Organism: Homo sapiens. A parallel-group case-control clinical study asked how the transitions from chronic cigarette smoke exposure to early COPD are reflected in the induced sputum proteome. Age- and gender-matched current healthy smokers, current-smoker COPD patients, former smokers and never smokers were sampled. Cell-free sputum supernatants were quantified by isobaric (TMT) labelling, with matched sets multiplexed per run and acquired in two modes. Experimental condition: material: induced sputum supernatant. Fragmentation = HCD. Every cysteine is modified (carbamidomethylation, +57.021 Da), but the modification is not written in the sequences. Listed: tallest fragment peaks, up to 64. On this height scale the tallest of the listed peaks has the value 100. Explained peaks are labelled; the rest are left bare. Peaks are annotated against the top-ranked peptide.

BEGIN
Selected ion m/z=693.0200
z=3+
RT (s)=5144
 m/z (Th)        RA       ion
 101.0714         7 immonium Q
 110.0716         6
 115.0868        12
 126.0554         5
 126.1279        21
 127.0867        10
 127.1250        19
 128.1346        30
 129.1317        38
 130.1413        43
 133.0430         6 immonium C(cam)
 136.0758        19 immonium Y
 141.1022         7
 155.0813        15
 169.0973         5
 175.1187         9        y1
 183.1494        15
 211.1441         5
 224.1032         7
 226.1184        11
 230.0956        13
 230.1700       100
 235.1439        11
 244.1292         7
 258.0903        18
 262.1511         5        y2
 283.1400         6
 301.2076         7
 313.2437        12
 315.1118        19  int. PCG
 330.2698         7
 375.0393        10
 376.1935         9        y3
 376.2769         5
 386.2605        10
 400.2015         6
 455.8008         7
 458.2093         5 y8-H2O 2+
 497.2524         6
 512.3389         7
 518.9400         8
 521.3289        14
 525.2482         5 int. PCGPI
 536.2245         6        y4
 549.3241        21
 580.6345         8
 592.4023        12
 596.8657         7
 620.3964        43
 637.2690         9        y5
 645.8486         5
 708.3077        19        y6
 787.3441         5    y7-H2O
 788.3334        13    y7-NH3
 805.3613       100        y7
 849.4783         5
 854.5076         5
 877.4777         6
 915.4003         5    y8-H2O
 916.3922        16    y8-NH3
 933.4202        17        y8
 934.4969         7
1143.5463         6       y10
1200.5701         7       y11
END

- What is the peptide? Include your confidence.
  TKVYKPCGPIQPATCNSR
Chance of being right: 90%

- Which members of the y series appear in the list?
  y1, y2, y3, y4, y5, y6, y7, y8, y10 and y11.

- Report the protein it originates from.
  Mucin-5B (MUC5B, Q9HC84), residues 5362 to 5379.